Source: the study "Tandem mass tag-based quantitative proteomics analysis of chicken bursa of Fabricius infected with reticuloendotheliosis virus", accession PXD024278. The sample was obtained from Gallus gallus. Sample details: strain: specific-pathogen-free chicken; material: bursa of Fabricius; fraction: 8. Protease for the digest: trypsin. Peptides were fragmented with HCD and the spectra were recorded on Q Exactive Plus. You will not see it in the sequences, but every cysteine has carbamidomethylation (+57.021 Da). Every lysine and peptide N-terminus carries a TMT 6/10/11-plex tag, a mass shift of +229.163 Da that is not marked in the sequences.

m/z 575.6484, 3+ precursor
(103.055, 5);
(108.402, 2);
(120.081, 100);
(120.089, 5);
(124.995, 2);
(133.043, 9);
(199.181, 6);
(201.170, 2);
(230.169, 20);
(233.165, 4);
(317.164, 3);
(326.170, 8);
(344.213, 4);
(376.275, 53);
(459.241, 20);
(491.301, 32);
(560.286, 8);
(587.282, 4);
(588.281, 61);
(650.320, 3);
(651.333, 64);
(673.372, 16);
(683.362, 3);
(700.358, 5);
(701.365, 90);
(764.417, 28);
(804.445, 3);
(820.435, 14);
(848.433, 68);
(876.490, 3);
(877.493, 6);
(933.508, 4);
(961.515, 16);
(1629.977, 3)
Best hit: GGDEIFLLCDK - favoured or GGDEIFILCDK - outside chance
Fragment ions for the first candidate: 120.081 imm F | 133.043 imm C(cam) | 230.169 cleaved tag | 317.164 y3-H2O^2+ | 326.170 y3^2+ | 344.213 b2 | 376.275 y1 | 459.241 b3 | 491.301 y2 | 560.286 a4 | 588.281 b4 | 651.333 y3 | 673.372 a5 | 683.362 b5-H2O | 701.365 b5 | 764.417 y4 | 820.435 a6 | 848.433 b6 | 877.493 y5 | 961.515 b7